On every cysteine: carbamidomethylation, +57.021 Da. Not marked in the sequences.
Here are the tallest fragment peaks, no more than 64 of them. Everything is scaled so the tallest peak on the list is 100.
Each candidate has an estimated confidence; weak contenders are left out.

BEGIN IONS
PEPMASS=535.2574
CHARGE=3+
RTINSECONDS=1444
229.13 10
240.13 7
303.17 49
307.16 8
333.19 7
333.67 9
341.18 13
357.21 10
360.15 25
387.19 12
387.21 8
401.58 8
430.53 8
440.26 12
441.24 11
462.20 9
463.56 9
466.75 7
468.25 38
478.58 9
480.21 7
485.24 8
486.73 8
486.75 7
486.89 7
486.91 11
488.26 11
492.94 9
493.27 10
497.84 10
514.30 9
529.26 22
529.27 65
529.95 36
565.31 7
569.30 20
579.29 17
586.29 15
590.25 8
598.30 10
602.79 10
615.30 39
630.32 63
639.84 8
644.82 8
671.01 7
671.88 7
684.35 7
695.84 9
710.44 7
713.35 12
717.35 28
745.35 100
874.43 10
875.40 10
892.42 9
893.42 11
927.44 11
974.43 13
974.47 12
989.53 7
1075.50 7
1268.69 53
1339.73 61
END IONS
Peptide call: EKEVEPFDTPEQR [near certain]
Modified residues: none
Monoisotopic mass: 1602.7526 Da
Precursor error: -1.4 ppm
Matched intensity: 43%
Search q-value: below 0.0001
Taxon: Caulobacter vibrioides
Assignments:
240.13,b2-18
303.17,y2
360.15,int PFD
387.19,b3
468.25,b4-18
486.73,y8-17(2+)
529.26,precursor-18(3+)
529.27,y4
615.30,b5
630.32,y5
745.35,y6
875.40,y7-17
892.42,y7
974.43,b8
1075.50,b9

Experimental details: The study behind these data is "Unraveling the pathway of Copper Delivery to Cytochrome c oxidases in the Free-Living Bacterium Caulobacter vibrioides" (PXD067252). The sample analysed here came from Caulobacter vibrioides NA1000. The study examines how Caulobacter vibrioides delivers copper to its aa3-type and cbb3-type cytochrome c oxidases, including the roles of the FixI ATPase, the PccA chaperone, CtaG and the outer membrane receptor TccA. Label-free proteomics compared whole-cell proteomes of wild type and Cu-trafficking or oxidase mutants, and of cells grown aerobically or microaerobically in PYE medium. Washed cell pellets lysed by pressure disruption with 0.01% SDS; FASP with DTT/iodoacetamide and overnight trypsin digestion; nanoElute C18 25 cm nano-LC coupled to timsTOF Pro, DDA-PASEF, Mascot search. Recorded for this sample: strain: NA1000; material: whole cells. For digestion, trypsin was used. Source instrument: timsTOF Pro.